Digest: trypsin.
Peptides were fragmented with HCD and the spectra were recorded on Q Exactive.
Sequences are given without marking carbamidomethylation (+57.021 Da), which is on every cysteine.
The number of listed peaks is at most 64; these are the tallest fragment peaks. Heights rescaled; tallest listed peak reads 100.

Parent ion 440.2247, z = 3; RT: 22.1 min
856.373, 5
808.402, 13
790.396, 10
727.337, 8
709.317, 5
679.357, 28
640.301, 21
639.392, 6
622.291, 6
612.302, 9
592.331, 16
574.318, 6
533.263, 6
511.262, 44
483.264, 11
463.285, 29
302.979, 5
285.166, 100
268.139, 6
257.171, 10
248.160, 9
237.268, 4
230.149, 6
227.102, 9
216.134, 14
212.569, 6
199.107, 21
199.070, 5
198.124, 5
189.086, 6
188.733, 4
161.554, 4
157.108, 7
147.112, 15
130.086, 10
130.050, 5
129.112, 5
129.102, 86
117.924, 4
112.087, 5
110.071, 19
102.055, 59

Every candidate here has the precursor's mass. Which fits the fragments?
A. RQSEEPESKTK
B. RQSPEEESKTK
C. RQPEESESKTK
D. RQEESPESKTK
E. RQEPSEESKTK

RQPEESESKTK, listed as C.

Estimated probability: 0.99
Assignments:
* 147.11 = y1
* 248.16 = y2
* 463.29 = y4
* 592.33 = y5
* 679.36 = y6
* 808.40 = y7
* 285.17 = b2
* 511.26 = b4
* 640.30 = b5
* 727.34 = b6
* 856.37 = b7
* 129.10 = y1-H2O
* 130.09 = y1-NH3
* 230.15 = y2-H2O
* 574.32 = y5-H2O
* 790.40 = y7-H2O
* 268.14 = b2-NH3
* 622.29 = b5-H2O
* 709.32 = b6-H2O
* 129.11 = a1
* 257.17 = a2
* 483.26 = a4
* 198.12 = internal-SK-H2O
* 199.11 = internal-PE-CO
* 216.13 = internal-SK
* 227.10 = internal-PE
* 102.06 = immonium E
* 112.09 = immonium R-NH3